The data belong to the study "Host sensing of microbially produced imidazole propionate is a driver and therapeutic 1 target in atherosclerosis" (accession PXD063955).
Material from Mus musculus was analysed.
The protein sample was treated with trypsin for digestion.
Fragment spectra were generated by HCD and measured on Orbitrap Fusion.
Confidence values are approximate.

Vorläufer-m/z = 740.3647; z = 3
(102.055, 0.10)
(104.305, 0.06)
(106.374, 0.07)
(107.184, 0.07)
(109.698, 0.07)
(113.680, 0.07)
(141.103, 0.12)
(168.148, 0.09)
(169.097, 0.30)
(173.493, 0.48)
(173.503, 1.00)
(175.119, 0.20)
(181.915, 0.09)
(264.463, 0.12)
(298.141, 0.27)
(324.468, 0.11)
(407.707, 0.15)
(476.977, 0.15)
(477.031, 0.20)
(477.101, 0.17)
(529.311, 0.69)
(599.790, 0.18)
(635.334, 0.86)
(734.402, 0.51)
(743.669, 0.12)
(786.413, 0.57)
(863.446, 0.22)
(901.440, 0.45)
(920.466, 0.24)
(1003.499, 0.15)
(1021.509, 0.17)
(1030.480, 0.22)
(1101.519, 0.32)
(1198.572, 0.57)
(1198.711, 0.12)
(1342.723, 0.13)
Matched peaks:
175.119,y1 +R
529.311,y5
786.413,y8 +GAE
901.440,y9 +D
1030.480,y10 +E
1101.519,y11 +A
1198.572,y12 +P
599.790,y12^2+
635.334,b3 +(tmtpro)-SEN
734.402,b4 +V
863.446,b5 +E
920.466,b6 +G
1021.509,b7 +T
1003.499,b7-H2O
141.103,internal PA-CO
169.097,internal PA
298.141,internal PAE
102.055,immonium E
Potential peptides:
  (tmtpro)-SENVEGTPAEDGAEPGSLR: confident
Molecular formula: C85[13C]7H148N24[15N]2O37
Precursor mass error: +2.2 ppm
Share of listed intensity explained: 65%
Cleavages seen: 11 of 18
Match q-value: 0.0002
Species: Mus musculus
Stretches of unproven order: S1-N3, G12-E14, P15-L18